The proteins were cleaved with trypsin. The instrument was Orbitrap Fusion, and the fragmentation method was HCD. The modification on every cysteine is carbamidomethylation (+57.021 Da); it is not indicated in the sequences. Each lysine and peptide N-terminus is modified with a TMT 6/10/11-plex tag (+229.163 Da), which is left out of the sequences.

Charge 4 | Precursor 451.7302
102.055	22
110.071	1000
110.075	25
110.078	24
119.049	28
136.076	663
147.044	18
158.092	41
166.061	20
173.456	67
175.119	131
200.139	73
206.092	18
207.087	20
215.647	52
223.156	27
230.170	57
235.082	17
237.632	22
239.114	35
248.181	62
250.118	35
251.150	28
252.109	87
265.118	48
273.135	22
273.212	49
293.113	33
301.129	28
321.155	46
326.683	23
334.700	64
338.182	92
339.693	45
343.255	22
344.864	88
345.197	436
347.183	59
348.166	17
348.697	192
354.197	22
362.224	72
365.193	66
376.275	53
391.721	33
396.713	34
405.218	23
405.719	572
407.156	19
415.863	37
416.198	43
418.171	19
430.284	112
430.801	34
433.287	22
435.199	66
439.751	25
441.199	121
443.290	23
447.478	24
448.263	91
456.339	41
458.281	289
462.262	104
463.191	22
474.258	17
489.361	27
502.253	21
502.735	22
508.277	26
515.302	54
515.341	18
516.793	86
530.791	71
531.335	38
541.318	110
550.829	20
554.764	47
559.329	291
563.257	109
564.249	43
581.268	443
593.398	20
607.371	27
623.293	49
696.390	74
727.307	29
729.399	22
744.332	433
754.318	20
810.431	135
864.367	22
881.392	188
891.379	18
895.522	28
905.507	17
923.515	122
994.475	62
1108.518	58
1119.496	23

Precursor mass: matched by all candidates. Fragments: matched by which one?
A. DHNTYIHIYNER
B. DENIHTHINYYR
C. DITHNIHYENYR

C fits best.

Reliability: 0.99
Peak annotations: 175.119 y1 +R, 338.182 y2 +Y, 581.268 y4 +EN, 744.332 y5 +Y, 881.392 y6 +H, 441.199 y6++, 994.475 y7 +I, 1108.518 y8 +N, 554.764 y8++, 623.293 y9++ +H, 415.863 y9+++, 345.197 b1 +D, 458.281 b2 +I, 559.329 b3 +T, 696.390 b4 +H, 348.697 b4++, 810.431 b5 +N, 405.719 b5++, 923.515 b6 +I, 462.262 b6++, 530.791 b7++ +H, 354.197 b7+++, 158.092 y1-NH3, 321.155 y2-NH3, 435.199 y3-NH3, 563.257 y4-H2O, 727.307 y5-NH3, 864.367 y6-NH3, 541.318 b3-H2O, 339.693 b4-H2O++, 396.713 b5-H2O++, 905.507 b6-H2O, 430.284 a2, 531.335 a3, 895.522 a6, 447.478 p-NH3++++, 223.156 int(IH-CO), 239.114 int(TH), 251.150 int(IH), 252.109 int(HN), 265.118 int(YE-CO), 273.135 int(HY-CO), 293.113 int(YE), 301.129 int(HY), 365.193 int(HNI), 407.156 int(YEN), 502.253 int(HNIH), 102.055 Imm-E, 110.071 Imm-H, 136.076 Imm-Y, 230.170 whole tag, 416.198 y9+++ isotope